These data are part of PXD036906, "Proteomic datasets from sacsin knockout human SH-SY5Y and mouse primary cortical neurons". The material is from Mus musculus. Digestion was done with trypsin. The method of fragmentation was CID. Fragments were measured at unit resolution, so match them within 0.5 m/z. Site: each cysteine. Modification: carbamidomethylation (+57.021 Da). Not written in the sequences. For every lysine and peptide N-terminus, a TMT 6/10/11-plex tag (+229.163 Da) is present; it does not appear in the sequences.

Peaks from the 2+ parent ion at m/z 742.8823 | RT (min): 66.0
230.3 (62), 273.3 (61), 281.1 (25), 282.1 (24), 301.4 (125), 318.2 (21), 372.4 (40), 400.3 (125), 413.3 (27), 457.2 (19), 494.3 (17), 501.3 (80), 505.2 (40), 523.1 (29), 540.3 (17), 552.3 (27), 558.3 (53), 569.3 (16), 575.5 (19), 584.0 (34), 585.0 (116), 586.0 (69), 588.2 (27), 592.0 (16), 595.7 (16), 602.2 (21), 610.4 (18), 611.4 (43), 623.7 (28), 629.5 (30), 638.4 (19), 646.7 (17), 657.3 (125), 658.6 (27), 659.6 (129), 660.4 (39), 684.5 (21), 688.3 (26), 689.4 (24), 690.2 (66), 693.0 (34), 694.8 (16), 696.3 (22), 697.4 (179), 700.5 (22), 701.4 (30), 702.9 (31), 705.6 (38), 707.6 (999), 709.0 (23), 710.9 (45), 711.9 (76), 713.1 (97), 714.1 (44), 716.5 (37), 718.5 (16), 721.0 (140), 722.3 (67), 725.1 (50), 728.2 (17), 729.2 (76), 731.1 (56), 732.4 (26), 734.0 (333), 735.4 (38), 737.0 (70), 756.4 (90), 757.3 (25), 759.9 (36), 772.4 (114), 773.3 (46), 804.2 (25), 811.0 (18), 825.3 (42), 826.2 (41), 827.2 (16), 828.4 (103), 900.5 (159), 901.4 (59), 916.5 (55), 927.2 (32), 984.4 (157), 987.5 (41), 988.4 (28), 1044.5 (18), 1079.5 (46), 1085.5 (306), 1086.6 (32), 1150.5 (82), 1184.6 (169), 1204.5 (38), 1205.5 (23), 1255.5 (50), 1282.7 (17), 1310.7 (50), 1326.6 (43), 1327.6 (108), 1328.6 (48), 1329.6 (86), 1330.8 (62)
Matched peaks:
569.3	y4
729.2	y5 +C
828.4	y6 +V
984.4	y8 +GV
1085.5	y9 +T
1184.6	y10 +V
301.4	b1 +A
400.3	b2 +V
501.3	b3 +T
558.3	b4 +G
657.3	b5 +V
756.4	b6 +V
916.5	b7 +C
1079.5	b8 +Y
1150.5	b9 +A
1310.7	b10 +C
318.2	y2-NH3
552.3	y4-NH3
273.3	a1
372.4	a2
734.0	prec-H2O++
757.3	b6 13C
1086.6	y9 13C
Best candidate: AVTGVVCYACR (99%)
Modifications: only the fixed ones
Calculated mass: 1483.7478 Da
Error: +1.5 ppm
Backbone bonds with an ion: 10 of 10
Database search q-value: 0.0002
Protein: Serine/threonine-protein kinase TBK1 (Tbk1, Q9WUN2)
Position in protein: 417-427
Taxon: Mus musculus